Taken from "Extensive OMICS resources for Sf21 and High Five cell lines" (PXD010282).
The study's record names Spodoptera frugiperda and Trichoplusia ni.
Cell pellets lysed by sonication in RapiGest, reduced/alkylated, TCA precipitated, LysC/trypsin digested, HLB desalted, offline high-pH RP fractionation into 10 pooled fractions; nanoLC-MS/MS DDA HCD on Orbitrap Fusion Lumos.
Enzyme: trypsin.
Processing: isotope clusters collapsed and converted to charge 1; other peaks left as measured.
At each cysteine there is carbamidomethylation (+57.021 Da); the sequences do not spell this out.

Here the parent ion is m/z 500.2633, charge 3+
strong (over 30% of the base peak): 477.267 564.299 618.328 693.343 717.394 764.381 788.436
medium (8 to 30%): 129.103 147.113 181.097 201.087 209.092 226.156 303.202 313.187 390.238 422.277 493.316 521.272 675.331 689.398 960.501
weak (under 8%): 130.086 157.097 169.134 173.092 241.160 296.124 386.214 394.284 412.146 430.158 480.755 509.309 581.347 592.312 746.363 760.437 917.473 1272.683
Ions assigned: [(147.113, "y1+"), (303.202, "y3+"), (390.238, "y4+"), (477.267, "y5+"), (564.299, "y6+"), (693.343, "y7+"), (764.381, "y8+"), (960.501, "y10+"), (480.755, "y10++"), (1272.683, "y13+"), (129.103, "y1-H2O+"), (130.086, "y1-NH3+"), (675.331, "y7-H2O+"), (746.363, "y8-H2O+"), (209.092, "b2-H2O+"), (296.124, "b3-H2O+"), (521.272, "b5-H2O+"), (618.328, "b6-H2O+"), (717.394, "b7-H2O+"), (788.436, "b8-H2O+"), (917.473, "b9-H2O+"), (157.097, "GV internal"), (173.092, "AE-CO internal"), (201.087, "AE internal"), (226.156, "PK internal"), (313.187, "SPK internal"), (422.277, "PKPV internal"), (493.316, "PKPVA internal")]
Top hit: EPSPKPVAESSSGVK (firm)
Modified residues: none; Molecular formula: C64H107N17O24; Calculated mass: 1497.7675 Da; Error: +0.4 ppm; Backbone bonds with an ion: 9 of 14; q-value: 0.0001; Source protein: Bifunctional glutamate/proline--tRNA ligase (LOC113498448, A0A7E5W0U1); Position in protein: 1186-1200; Organism: Trichoplusia ni; Neutral mass: 1497.768 Da; Order not fixed by the main ion series: E1-P2, S3-K5, P6-V7, G13-V14